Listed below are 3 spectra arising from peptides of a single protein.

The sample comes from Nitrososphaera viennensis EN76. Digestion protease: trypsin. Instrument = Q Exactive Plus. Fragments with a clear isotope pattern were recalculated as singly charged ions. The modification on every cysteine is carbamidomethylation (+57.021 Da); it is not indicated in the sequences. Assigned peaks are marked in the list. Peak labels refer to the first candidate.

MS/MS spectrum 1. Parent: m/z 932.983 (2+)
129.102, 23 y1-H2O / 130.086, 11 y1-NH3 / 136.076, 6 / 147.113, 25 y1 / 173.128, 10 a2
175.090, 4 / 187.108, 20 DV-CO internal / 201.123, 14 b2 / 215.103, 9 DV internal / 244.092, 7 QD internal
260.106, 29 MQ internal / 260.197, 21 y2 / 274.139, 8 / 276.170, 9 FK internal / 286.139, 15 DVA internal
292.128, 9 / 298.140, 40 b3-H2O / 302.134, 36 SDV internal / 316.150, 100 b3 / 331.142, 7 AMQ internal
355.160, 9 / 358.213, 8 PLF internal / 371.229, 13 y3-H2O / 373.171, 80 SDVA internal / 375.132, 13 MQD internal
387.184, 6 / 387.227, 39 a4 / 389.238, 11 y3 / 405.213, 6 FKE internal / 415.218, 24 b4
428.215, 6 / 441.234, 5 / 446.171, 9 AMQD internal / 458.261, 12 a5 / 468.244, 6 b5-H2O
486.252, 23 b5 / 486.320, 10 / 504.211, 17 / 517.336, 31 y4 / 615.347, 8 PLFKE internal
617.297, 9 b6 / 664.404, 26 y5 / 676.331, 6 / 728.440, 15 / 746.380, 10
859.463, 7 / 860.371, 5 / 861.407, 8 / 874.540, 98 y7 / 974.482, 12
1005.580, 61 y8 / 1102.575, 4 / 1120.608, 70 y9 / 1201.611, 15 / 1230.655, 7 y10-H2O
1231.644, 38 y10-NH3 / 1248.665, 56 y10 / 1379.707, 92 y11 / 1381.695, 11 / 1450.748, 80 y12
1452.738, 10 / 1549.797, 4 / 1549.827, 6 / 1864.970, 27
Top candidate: ISDVAMQDMPLFKELK, probability 99%

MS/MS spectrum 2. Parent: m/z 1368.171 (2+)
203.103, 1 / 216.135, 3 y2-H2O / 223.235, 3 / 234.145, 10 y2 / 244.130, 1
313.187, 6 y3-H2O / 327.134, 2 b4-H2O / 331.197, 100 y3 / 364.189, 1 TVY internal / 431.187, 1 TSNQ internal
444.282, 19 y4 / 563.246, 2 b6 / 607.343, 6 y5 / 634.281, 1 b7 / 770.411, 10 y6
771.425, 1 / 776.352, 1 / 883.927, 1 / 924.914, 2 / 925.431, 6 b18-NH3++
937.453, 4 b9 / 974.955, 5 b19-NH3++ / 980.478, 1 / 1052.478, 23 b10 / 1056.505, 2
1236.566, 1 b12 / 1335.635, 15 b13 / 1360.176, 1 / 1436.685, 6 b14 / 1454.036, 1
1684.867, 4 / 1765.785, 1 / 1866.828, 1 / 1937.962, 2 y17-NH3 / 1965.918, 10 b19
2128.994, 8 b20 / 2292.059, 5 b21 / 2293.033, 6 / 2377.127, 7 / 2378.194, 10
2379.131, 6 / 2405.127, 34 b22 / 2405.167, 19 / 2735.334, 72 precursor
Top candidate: ASGEFAAFRDPSVTSNQTVYYIPSK, probability 99%

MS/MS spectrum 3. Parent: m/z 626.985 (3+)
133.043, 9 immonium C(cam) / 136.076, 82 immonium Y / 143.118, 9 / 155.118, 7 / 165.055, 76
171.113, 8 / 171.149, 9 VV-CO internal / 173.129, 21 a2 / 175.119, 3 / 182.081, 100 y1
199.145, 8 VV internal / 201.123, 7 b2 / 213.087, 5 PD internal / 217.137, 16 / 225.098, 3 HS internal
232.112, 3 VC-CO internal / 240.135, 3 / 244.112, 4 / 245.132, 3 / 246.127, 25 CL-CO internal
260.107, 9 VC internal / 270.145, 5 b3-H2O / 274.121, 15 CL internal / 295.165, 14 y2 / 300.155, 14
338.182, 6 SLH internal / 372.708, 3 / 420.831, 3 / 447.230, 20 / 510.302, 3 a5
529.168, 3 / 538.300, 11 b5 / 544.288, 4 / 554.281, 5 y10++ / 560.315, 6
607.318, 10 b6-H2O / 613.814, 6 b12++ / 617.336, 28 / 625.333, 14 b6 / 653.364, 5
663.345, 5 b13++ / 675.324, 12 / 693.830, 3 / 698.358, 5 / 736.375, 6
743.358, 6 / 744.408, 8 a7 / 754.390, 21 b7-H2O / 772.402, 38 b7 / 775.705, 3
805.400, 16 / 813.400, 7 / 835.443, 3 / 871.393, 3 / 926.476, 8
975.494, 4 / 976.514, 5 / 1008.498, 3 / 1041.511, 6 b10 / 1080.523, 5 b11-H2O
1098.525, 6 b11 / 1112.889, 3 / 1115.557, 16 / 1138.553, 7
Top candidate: LSSLHSFPDGGKVVCLY, probability 98%

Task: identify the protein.
Putative CRISPR-associated protein Cas5d (cas5-1, A0A060HR59).

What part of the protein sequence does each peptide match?
ASGEFAAFRDPSVTSNQTVYYIPSK (9-33), ISDVAMQDMPLFKELK (145-160), LSSLHSFPDGGKVVCLY (231-247).

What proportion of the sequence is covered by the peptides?
Coverage: 58 of 247 residues, 23%.